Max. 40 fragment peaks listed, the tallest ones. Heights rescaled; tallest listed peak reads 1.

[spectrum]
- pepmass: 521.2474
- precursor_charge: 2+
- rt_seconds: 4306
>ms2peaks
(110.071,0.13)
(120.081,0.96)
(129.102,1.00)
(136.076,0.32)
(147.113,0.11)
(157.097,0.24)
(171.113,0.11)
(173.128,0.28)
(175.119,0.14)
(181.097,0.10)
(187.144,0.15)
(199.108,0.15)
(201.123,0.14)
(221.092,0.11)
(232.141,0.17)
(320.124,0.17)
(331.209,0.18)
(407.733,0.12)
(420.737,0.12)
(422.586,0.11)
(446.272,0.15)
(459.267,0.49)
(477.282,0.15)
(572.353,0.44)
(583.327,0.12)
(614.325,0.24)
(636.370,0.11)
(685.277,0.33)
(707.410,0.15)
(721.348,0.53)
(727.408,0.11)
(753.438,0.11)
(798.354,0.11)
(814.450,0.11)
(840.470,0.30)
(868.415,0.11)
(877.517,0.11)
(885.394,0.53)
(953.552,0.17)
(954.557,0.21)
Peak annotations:
* 120.081 = F immonium
* 129.102 = a2
* 147.113 = y1
* 157.097 = b2
* 685.277 = y5
* 798.354 = y6
* 885.394 = y7
Interpretation: GVSINQFC(mmts)K
Probability correct: 0.98
Chemical formula: C44H72N12O13S2; Monoisotopic mass: 1040.4783 Da; Error: +1.8 ppm; Bonds covered: 4 of 8; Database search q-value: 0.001

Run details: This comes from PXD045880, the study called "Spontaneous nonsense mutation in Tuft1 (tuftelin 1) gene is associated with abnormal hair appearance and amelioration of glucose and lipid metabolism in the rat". The sample was obtained from Rattus norvegicus. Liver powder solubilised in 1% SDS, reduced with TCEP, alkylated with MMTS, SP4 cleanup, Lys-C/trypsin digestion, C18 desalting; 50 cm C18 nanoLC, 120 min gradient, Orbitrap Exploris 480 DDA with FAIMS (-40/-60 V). Recorded for this sample: strain: BXH6 recombinant inbred; material: liver; genotype: wild type. Proteins were digested with trypsin. Acquisition details: instrument Orbitrap Exploris 480, fragmentation HCD.